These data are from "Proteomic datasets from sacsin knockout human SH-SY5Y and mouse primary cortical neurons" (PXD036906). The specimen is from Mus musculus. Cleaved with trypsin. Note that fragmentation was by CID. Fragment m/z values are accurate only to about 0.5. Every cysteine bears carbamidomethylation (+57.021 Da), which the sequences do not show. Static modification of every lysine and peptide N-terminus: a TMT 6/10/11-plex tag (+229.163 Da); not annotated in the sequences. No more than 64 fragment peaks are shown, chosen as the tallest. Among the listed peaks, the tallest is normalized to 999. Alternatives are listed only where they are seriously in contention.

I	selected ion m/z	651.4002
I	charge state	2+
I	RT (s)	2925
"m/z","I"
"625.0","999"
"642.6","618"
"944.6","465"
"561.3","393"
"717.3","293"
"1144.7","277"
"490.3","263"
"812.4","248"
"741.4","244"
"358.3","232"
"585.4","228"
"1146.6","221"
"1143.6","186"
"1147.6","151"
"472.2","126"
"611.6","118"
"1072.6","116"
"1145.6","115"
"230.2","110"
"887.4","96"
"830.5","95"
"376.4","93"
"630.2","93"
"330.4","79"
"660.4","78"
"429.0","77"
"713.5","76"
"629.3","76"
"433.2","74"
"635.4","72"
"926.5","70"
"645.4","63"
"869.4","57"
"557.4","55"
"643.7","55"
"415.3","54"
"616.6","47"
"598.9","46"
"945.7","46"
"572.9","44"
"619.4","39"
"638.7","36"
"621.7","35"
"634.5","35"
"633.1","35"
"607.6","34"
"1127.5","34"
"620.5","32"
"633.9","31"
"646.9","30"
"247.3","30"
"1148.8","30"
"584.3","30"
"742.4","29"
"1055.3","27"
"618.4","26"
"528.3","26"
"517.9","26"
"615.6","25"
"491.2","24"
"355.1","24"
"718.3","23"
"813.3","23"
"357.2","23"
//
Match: QGGLGVAGGK, 99%
Mass error: -0.8 ppm | Share of listed intensity explained: 50% | Taxon: Mus musculus | Precursor neutral mass: 1300.786 Da
Labelled peaks: 642.6 parent-H2O(2+) | 944.6 y9 | 561.3 y4 | 717.3 y6 | 490.3 y3 | 812.4 b7 | 741.4 b6 | 358.3 b1 or y1-H2O | 585.4 b4 | 472.2 b3 | 887.4 y8 | 830.5 y7 | 376.4 y1 | 660.4 y5 | 433.2 y2 | 926.5 b9 | 557.4 a4 | 945.7 y9+i | 742.4 b6+i | 491.2 y3+i | 718.3 y6+i | 813.3 b7+i